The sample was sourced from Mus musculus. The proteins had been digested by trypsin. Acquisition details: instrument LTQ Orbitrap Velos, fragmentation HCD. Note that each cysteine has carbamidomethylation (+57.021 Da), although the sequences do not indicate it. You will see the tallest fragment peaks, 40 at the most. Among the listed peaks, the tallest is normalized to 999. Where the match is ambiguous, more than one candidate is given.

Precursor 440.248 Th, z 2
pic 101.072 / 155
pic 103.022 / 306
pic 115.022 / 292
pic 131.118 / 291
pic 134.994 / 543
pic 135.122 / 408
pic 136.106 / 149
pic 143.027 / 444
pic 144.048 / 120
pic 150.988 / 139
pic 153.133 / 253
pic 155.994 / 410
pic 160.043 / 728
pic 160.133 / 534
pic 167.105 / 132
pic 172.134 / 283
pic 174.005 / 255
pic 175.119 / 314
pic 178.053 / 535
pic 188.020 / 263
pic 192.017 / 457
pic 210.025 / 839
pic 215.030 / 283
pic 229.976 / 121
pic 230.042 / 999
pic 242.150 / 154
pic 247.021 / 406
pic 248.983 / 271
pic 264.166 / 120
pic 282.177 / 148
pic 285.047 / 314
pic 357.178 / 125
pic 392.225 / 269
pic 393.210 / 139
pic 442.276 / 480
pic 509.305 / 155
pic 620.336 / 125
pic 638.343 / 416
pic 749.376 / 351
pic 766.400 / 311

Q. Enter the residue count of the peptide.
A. Residues: 7.

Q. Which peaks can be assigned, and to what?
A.
ion	m/z
imm(Q)	101.072
y1-H2O	135.122
y1-NH3	136.106
y1	153.133
b2	242.150
y2-H2O	264.166
y2	282.177
y3-H2O	392.225
y3-NH3	393.210
y4	509.305
y5-H2O	620.336
y5	638.343
y6-NH3	749.376
y6	766.400

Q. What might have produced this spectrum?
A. IQEVQEK(+6)
Probability: 0.99

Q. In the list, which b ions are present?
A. b2.